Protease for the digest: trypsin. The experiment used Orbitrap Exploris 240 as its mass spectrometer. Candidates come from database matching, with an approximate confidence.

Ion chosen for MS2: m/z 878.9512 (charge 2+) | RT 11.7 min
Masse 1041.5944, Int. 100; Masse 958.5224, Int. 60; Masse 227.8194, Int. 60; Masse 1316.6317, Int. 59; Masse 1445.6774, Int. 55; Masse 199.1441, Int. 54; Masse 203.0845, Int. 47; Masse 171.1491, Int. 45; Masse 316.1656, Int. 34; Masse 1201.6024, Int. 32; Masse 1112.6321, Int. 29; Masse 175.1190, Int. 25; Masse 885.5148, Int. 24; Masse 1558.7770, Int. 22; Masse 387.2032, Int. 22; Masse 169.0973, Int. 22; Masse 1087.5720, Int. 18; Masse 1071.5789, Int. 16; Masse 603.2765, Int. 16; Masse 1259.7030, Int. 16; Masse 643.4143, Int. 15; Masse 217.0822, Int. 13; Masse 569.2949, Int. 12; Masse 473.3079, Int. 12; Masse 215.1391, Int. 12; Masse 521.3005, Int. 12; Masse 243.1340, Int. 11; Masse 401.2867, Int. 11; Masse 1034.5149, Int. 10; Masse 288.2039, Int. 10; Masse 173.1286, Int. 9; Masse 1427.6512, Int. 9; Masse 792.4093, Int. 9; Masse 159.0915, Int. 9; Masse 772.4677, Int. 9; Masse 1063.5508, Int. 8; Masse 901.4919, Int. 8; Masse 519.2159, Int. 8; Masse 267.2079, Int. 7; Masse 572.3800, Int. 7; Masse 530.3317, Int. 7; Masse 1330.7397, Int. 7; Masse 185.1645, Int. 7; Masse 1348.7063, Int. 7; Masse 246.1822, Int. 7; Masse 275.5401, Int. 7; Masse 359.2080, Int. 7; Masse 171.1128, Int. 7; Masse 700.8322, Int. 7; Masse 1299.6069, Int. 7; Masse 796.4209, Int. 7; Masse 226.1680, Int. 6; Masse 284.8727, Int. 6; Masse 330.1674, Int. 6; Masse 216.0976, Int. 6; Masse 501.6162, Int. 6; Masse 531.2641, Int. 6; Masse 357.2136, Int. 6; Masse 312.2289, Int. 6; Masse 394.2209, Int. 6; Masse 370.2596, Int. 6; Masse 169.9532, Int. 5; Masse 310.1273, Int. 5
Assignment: VVIEDNEGEELEILR, 0.99
Molecular formula: C75H125N19O29
Calculated monoisotopic mass: 1755.8891 Da
Matched intensity: 43%
Measured neutral mass: 1755.888 Da
Order not fixed by the main ion series: none
Interpreted peaks:
  171.1491 a2
  175.1190 y1
  199.1441 b2
  215.1391 IE-CO internal
  243.1340 IE internal
  288.2039 y2
  312.2289 b3
  401.2867 y3
  530.3317 y4
  643.4143 y5
  772.4677 y6
  901.4919 y7
  958.5224 y8
  1087.5720 y9
  1201.6024 y10
  1299.6069 y11-NH3
  1316.6317 y11
  1427.6512 y12-H2O
  1445.6774 y12
  1558.7770 y13